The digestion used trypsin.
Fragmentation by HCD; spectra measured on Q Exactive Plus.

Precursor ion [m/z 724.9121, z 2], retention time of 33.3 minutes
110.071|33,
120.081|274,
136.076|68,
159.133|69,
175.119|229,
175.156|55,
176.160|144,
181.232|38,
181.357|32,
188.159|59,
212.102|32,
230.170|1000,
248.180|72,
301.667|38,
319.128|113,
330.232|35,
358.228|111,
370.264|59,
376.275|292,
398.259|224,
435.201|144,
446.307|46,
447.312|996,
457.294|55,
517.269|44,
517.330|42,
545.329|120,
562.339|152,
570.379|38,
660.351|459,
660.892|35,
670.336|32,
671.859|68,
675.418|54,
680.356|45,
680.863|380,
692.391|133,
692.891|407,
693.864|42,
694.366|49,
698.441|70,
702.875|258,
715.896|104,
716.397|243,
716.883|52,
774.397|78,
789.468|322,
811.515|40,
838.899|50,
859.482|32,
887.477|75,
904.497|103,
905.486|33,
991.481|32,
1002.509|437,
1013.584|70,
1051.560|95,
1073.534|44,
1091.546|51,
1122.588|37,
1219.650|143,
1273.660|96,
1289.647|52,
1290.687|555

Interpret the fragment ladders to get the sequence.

Precursor record: m/z 724.9121 | charge 2+ | neutral mass 1447.810 Da.

The y ions, taken from the C-terminus, build up from water plus a proton (19.018):
y1 376.275: +357.257 = K(+229.16)
y2 447.312: +71.037 = A
y3 562.339: +115.027 = D
y4 675.418: +113.079 = L/I
y5 789.468: +114.050 = N
y6 904.497: +115.029 = D
y7 1051.560: +147.063 = F
y8 1122.588: +71.028 = A
Last y -> MH+ (whole peptide): 326.23 = P with the terminal +229.16

Stepping through the b ions from the N-terminus, beginning from a proton (1.007):
b2 398.259: +397.252 = a gap (could be A + P, after taking off the terminal +229.16, in either order)
b3 545.329: +147.070 = F
b4 660.351: +115.022 = D
b5 774.397: +114.046 = N
b6 887.477: +113.080 = L/I
b7 1002.509: +115.032 = D
b8 1073.534: +71.025 = A
The gap from the last b ion to the whole peptide (MH+, less water) is 357.27, which corresponds to K(+229.16)

The peptide in the match is [+229.1629]-PAFDNIDAK[+229.1629], at 1447.808 Da by calculation. The masses do not tell L from I, so that choice is not read from the ladders.

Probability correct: 99%
Assignments: 120.081 is imm(F); 230.170 is whole tag; 370.264 is a2; 376.275 is y1; 398.259 is b2; 447.312 is y2; 517.330 is a3; 545.329 is b3; 562.339 is y3; 660.351 is b4; 675.418 is y4; 715.896 is prec-H2O^2; 716.397 is prec-NH3^2; 774.397 is b5; 789.468 is y5; 859.482 is a6; 887.477 is b6; 904.497 is y6; 1002.509 is b7; 1051.560 is y7; 1073.534 is b8; 1122.588 is y8